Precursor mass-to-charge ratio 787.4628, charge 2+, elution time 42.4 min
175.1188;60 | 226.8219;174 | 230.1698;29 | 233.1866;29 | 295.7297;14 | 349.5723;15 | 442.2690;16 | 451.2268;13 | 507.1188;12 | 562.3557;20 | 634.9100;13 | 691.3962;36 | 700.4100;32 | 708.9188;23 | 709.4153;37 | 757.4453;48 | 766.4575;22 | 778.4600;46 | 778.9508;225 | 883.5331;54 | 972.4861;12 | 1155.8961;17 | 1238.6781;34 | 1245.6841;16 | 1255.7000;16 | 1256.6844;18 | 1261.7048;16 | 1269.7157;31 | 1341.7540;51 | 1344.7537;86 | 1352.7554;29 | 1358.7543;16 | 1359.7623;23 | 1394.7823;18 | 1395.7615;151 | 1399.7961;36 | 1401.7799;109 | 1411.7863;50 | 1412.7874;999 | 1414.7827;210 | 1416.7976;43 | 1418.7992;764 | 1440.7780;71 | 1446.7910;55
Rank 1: [Acetyl]-SK[TMTpro]EK[TMTpro]FER, 0.90
Chemical formula: C58[13C]14H118N14[15N]4O20 | Monoisotopic mass: 1572.9121 Da | Precursor mass error: -0.7 ppm | Matched intensity: 14% | Bonds covered: 4 of 6 | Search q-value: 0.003
Identified fragments:
175.1188;60 y1 | 226.8219;174 none | 230.1698;29 none | 233.1866;29 none | 295.7297;14 none | 349.5723;15 none | 442.2690;16 y4++ | 451.2268;13 y3 | 507.1188;12 none | 562.3557;20 b2 | 634.9100;13 none | 691.3962;36 b3 | 700.4100;32 b6++ | 708.9188;23 none | 709.4153;37 none | 757.4453;48 none | 766.4575;22 none | 778.4600;46 precursor-H2O++ | 778.9508;225 precursor-NH3++ | 883.5331;54 y4 | 972.4861;12 none | 1155.8961;17 none | 1238.6781;34 none | 1245.6841;16 none | 1255.7000;16 none | 1256.6844;18 none | 1261.7048;16 none | 1269.7157;31 none | 1341.7540;51 none | 1344.7537;86 none | 1352.7554;29 none | 1358.7543;16 none | 1359.7623;23 none | 1394.7823;18 none | 1395.7615;151 none | 1399.7961;36 b6 | 1401.7799;109 none | 1411.7863;50 none | 1412.7874;999 none | 1414.7827;210 none | 1416.7976;43 none | 1418.7992;764 none | 1440.7780;71 none | 1446.7910;55 none

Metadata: Digestion was done with trypsin. The mass spectrometer used for acquisition was Orbitrap Fusion Lumos.